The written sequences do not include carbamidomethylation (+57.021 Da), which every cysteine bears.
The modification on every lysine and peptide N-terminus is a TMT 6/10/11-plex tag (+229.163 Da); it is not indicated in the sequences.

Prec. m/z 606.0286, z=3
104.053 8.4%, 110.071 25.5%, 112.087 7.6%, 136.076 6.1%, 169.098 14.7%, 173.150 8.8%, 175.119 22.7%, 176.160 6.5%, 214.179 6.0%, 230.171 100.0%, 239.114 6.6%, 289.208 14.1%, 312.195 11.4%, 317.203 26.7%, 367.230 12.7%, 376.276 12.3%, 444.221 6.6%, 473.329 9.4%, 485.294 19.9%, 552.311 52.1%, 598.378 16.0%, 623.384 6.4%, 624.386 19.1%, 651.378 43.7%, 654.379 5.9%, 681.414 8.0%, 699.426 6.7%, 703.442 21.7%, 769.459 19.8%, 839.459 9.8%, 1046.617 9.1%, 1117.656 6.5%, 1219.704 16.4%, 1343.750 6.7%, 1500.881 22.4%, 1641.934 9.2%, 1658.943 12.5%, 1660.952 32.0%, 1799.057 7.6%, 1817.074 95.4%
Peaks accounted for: 175.119 y1, 703.442 y4, 1046.617 y7, 1117.656 y8, 317.203 b1, 485.294 b3, 598.378 b4, 699.426 b5, 681.414 b5-18, 289.208 a1, 112.087 immonium R-17, 230.171 intact tag
Top candidate: SPAITATLEGKNR
Estimated confidence: 0.99
Alternative assignments: none
Calculated mass: 1815.0620 Da; Precursor error: +1.1 ppm; Explained intensity: 34%; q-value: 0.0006; From protein: NEDD8-activating enzyme E1 catalytic subunit (UBA3, Q8TBC4); Neutral mass: 1815.064 Da; Residues the ladder does not order: P2-A3, T7-E9, G10-N12

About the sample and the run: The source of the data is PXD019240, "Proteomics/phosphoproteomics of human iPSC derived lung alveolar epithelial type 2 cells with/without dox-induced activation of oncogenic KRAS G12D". Taxonomy: Homo sapiens. The sample: strain: iPSC line with NKX2-1 GFP and SFTPC tdTomato reporters; material: iPSC-derived alveolar epithelial type 2 cells; genotype: doxycycline-inducible KRAS G12D in AAVS1; extract: whole proteome; tmt mix: doxycycline vs vehicle. Digestion was done with trypsin. Instrument: Q Exactive HF-X. The software merged each recognised isotope cluster into one peak at charge 1.